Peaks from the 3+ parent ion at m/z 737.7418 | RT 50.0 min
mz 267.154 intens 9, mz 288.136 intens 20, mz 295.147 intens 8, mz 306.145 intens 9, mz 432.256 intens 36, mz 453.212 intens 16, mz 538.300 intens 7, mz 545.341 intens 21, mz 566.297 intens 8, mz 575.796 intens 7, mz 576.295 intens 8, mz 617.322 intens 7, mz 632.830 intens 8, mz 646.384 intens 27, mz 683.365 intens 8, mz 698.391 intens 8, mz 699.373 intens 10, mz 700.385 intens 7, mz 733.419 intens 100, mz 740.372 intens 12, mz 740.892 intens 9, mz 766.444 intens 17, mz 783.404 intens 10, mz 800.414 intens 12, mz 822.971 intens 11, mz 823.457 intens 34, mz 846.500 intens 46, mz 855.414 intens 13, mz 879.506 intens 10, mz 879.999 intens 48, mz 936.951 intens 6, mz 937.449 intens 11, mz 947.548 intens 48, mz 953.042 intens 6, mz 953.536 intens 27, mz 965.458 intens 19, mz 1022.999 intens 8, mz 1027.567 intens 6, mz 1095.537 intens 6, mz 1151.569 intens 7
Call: GTFFINDKLN(deam)ITLSTLGSIR (75%); else GTFFIN(deam)DKLNITLSTLGSIR (20%)
Peaks accounted for for the first candidate:
733.42: y7
947.55: y9
880.00: y16^2+
846.50: y8
432.26: y4
823.46: y15^2+
953.54: y17^2+
646.38: y6
545.34: y5
288.14: b3-H2O
766.44: y14^2+
453.21: b4
783.40: b14^2+
306.15: b3
632.83: b11^2+
576.30: b10^2+
683.37: b12^2+
566.30: b5
538.30: a5
1151.57: b10

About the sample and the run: The biological source of the sample is Flavobacterium sp. F52. Cultures harvested at mid-late growth, lysed by boiling in LDS buffer, single SDS-PAGE gel band excised, reduced/alkylated, trypsin digested; nanoLC-ESI-MS/MS on Orbitrap Fusion, 60 min gradient, 25 cm column; MaxQuant LFQ. Conditions of this sample: strain: DSM2064 (UW101); material: whole cells; medium: minimal A medium with xyloglucan. Proteins were subjected to digestion with trypsin. Instrument = Orbitrap Fusion.